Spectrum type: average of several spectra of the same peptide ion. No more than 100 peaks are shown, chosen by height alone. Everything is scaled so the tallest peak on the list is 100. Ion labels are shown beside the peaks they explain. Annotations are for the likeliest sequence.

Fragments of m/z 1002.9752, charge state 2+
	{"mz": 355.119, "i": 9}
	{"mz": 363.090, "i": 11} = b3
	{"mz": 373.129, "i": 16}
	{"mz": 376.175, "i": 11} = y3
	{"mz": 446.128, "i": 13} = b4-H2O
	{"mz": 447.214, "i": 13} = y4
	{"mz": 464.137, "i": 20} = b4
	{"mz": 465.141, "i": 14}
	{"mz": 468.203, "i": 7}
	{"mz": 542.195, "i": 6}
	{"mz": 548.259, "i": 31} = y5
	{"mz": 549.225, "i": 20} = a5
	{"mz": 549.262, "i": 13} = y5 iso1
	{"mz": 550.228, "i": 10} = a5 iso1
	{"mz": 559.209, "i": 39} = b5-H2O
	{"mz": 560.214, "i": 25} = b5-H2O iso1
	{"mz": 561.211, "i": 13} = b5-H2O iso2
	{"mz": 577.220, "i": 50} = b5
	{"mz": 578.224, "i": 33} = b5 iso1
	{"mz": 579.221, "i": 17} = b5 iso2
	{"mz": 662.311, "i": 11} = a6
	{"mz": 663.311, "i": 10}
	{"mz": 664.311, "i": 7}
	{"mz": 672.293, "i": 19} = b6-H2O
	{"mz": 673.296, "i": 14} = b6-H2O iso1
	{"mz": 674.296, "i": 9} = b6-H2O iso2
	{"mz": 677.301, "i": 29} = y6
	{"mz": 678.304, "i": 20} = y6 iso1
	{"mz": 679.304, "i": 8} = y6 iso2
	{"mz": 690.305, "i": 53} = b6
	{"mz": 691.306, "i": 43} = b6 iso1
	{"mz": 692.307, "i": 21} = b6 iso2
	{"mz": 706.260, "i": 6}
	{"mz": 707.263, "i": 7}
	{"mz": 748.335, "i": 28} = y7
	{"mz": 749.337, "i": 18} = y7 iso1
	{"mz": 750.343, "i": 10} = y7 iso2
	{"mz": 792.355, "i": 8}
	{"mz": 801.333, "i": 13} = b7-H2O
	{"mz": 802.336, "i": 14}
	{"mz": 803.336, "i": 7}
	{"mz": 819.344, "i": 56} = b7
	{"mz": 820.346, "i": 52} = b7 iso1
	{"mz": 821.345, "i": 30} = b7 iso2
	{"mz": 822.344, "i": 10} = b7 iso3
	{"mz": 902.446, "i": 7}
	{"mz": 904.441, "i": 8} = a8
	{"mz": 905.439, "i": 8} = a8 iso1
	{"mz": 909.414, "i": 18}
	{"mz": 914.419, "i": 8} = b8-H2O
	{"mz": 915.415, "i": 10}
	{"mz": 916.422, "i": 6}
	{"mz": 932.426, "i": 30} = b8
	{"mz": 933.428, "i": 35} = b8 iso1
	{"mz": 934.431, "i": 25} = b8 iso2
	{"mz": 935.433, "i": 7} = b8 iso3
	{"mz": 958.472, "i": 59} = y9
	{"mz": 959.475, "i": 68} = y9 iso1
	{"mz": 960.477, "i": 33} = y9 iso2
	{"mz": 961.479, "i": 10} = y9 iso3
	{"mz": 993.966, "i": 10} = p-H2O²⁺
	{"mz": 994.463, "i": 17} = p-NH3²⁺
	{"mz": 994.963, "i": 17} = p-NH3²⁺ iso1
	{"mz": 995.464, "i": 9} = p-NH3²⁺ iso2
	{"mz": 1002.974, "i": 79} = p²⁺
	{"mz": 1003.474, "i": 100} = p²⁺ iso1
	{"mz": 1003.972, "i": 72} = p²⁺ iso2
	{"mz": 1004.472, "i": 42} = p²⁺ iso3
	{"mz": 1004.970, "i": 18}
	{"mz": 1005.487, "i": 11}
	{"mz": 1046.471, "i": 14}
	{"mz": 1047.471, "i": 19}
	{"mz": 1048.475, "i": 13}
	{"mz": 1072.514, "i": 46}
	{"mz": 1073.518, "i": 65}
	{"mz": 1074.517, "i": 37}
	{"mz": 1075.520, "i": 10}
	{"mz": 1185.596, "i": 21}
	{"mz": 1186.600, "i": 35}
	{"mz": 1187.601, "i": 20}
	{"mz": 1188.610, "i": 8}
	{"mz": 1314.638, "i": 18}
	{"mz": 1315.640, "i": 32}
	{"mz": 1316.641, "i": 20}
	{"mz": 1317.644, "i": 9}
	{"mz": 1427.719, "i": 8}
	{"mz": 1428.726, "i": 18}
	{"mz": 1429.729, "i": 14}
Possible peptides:
1. SDC[Carbamidomethyl]TLLEIN[Deamidated]PLAETADNK, 0.99
Elemental formula: C83H137N21O34S; Calculated monoisotopic mass: 2003.9358 Da; Backbone bonds with an ion: 12 of 17; Residues the ladder does not order: S1-C3, P10-L11, D16-K18

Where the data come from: The sample under study is from Zea mays. These are CID spectra.